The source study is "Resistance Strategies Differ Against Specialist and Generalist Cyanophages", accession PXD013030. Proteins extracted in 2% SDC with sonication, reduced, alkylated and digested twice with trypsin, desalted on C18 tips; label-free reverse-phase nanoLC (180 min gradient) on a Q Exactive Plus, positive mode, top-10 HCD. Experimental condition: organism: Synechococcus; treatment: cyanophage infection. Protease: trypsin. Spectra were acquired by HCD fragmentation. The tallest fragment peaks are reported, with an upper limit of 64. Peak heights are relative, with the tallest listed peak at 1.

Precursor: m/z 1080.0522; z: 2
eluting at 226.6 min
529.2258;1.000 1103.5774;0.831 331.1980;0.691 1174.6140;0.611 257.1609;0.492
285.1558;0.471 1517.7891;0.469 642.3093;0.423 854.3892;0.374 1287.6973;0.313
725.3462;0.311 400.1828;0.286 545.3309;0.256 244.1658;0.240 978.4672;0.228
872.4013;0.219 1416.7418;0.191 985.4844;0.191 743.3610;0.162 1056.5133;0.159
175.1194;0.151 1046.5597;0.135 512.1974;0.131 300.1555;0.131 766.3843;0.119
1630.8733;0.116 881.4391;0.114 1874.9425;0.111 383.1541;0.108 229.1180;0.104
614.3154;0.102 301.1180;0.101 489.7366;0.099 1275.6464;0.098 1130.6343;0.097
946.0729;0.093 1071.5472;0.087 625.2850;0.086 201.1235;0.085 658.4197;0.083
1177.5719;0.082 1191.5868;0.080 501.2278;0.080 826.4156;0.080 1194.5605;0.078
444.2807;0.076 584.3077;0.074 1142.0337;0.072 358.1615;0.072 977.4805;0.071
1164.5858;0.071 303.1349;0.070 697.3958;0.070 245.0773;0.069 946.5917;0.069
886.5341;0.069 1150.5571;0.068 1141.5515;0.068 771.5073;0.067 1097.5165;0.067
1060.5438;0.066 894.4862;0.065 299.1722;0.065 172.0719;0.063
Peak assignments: 172.0719 is b1 | 201.1235 is internal-IS | 229.1180 is internal-LD | 244.1658 is y2 | 245.0773 is internal-DE | 257.1609 is a2 | 285.1558 is b2 | 331.1980 is y3 | 358.1615 is internal-LDE | 383.1541 is b3-NH3 | 400.1828 is b3 | 444.2807 is y4 | 501.2278 is a4 | 512.1974 is b4-NH3 | 529.2258 is b4 | 545.3309 is y5 | 614.3154 is a5 | 625.2850 is b5-NH3 | 642.3093 is b5 | 658.4197 is y6 | 725.3462 is b6-H2O | 743.3610 is b6 | 854.3892 is b7-H2O | 872.4013 is b7 | 985.4844 is b8 | 1046.5597 is y9 | 1056.5133 is b9 | 1103.5774 is y10 | 1174.6140 is y11 | 1287.6973 is y12 | 1416.7418 is y13 | 1517.7891 is y14 | 1630.8733 is y15 | 1874.9425 is y17
Leading candidate: (+57.02)-NLDEITELAGC(+57.02)DLLTISPK 0.80 or something else 0.20